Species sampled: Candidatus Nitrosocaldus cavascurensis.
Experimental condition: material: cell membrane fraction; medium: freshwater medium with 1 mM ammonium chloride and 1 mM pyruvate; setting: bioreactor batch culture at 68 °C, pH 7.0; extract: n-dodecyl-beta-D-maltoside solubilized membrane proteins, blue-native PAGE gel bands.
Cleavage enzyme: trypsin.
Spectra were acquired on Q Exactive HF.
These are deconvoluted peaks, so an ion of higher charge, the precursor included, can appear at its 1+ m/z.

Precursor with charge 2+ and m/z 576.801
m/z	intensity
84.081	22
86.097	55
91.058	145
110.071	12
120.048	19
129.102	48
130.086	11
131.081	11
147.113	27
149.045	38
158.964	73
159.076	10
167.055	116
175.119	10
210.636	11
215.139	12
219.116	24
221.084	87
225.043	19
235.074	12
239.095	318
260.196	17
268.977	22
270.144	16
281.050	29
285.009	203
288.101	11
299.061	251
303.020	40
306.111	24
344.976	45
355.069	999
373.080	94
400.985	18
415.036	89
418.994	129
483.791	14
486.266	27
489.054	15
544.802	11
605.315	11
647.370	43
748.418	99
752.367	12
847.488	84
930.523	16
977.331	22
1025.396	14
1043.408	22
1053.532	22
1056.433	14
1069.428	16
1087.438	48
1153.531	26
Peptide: ASM[Oxidation]VTSQTALK - probable, 90%
Chemical formula: C47H85N13O18S; Monoisotopic mass: 1151.5856 Da; Backbone bonds with an ion: 6 of 10; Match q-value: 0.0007; Species: Candidatus Nitrosocaldus; Measured neutral mass: 1151.587 Da
Peak assignments: immonium K-NH3 at 84.081, immonium L/I at 86.097, y1-H2O at 129.102, y1-NH3 at 130.086, a2 at 131.081, y1 at 147.113, b2 at 159.076, y2 at 260.196, b3-H2O at 288.101, b3 at 306.111, precursor-CH4SO^2 at 544.802, y6 at 647.370, y7 at 748.418, y8 at 847.488, y9-CH4SO at 930.523